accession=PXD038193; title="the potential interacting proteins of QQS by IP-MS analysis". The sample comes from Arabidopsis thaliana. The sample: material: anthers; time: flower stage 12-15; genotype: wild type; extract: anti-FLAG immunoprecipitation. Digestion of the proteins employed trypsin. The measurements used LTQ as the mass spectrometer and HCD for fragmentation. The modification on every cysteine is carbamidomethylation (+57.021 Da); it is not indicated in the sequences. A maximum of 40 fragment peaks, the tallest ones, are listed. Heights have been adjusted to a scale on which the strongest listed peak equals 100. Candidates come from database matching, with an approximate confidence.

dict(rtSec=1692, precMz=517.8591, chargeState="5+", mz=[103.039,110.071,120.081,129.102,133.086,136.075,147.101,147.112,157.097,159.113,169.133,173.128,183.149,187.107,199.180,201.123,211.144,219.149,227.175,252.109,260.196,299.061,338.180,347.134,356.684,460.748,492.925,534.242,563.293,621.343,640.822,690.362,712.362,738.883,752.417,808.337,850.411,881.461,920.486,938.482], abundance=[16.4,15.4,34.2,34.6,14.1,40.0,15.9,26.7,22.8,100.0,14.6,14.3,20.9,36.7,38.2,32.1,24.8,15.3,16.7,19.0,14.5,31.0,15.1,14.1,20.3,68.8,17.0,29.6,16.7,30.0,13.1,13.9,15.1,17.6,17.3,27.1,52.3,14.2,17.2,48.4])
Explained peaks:
y1+ +K: 147.112
y3++ +AV: 159.113
y11++: 640.822
y12++ +V: 690.362
y13++ +P: 738.883
y13+++: 492.925
b2+ +NH: 252.109
b5+ +PGQ: 534.242
y1-H2O+: 129.102
internal SHI: 338.180
imm. H: 110.071
imm. Y: 136.075
Best match: NHPGQIGNGYAPVLDCHTSHIAVK
Posterior probability: 0.90
Monoisotopic mass: 2584.2605 Da
Explained intensity: 33%
Backbone bonds with an ion: 7 of 23
Order not fixed by the main ion series: N1-H2, P3-Q5, I6-A11, L14-I21, A22-V23